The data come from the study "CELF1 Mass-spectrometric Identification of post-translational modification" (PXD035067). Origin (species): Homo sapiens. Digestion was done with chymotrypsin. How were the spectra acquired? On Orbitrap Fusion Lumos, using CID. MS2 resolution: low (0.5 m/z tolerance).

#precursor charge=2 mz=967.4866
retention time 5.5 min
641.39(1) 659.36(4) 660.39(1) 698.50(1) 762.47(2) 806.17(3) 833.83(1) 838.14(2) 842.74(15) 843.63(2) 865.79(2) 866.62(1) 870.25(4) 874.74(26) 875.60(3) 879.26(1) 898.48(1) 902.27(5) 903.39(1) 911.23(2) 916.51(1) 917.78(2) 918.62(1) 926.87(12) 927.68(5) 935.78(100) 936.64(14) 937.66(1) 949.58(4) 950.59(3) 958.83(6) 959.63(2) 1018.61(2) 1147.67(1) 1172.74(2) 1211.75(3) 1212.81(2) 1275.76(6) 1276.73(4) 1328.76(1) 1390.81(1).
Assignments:
mz,ion
1275.76,y10
874.74,y14²⁺
659.36,b6
838.14,b14²⁺
660.39,b6 isotope
1276.73,y10 isotope
Candidates, best first:
1) ADTQKDKEQKRM[+15.9949]AQQL - very high, 99%
Elemental formula: C78H136N26O29S
Error: -5.2 ppm
Matched intensity: 17%
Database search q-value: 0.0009
Protein's organism: Homo sapiens
Precursor neutral mass: 1932.959 Da